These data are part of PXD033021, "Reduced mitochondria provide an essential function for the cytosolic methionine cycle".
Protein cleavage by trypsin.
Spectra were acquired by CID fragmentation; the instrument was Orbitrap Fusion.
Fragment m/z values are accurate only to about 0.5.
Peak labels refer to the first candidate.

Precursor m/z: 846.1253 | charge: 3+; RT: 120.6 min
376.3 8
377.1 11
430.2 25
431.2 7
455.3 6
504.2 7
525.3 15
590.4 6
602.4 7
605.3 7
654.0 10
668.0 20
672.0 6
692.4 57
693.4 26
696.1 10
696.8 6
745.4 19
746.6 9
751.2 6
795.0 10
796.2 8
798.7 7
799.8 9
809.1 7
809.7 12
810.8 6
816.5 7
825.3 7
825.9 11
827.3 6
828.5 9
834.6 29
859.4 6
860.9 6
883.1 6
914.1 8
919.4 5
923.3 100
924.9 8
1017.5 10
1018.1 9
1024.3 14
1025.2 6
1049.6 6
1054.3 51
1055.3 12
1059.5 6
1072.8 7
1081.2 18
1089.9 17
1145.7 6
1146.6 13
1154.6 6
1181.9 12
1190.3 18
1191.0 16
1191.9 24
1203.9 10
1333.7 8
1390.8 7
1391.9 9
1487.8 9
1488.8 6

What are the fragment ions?
* 923.3 = y15^2 or b13^2
* 692.4 = y6 or b4
* 1054.3 = b15^2
* 430.2 = y4
* 745.4 = b10^2
* 1089.9 = b16^2
* 1024.3 = y17^2
* 1146.6 = b6
* 1181.9 = b18^2
* 809.7 = b11^2
* 377.1 = b1
* 696.1 = y13^2
* 1203.9 = b7
* 654.0 = y16^3
* 1391.9 = b9
* 1487.8 = y14
* 914.1 = b13-H2O^2 or y15-H2O^2
* 1333.7 = y12
* 1390.8 = y13
* 431.2 = y4 iso1
* 1145.7 = y10
* 1049.6 = b5
* 919.4 = y8

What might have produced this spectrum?
[TMT6plex]-FISDK[TMT6plex]PGMGPEVQFDALAR, firm, 99%

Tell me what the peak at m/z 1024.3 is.
m/z 1024.3: y17^2, the last 17 residues (SDKPGMGPEVQFDALAR), charge 2+.

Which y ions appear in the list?
y4, y8, y10, y12, y13, y14, y16 and y17.

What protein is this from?
AP-2 complex subunit alpha-1 (PAPYR_3269, A0ABQ8USV9), residues 498 to 516.

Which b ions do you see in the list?
b1, b5, b6, b7, b9, b10, b11, b15, b16 and b18.